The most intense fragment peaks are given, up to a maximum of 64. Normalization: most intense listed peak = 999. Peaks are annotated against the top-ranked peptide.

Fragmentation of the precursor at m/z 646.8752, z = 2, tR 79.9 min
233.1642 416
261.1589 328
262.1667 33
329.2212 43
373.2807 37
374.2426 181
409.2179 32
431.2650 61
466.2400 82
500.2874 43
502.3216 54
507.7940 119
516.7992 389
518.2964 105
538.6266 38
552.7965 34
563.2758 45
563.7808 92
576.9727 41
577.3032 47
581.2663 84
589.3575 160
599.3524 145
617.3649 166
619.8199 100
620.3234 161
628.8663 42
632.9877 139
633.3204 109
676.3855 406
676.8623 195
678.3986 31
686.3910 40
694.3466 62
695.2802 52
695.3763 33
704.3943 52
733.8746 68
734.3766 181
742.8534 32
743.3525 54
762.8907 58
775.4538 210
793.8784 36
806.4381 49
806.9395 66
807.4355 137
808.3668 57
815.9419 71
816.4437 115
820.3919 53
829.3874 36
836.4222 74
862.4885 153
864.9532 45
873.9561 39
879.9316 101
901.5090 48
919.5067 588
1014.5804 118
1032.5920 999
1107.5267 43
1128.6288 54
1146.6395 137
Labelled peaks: 233.1642 is a2, 261.1589 is b2, 373.2807 is y3, 374.2426 is b3, 431.2650 is b4, 500.2874 is b5-H2O, 502.3216 is y4, 507.7940 is y10-H2O++, 516.7992 is y10++, 518.2964 is b5, 589.3575 is y5, 599.3524 is b6-H2O, 617.3649 is b6, 676.3855 is y6, 686.3910 is b7-H2O, 704.3943 is b7, 775.4538 is y7, 862.4885 is y8, 919.5067 is y9, 1014.5804 is y10-H2O, 1032.5920 is y10, 1128.6288 is b11-H2O, 1146.6395 is b11
Candidate peptides:
- FILGSVSSELIK: firm, 99%
Chemical formula: C60H101N13O18; Calculated mass: 1291.7388 Da; Error: -2.2 ppm; Matched intensity: 63%; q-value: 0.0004; Order not shown by the fragments: F1-I2

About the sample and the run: Digested with trypsin. Fragmentation was carried out by CID, with LTQ Orbitrap Velos as the instrument.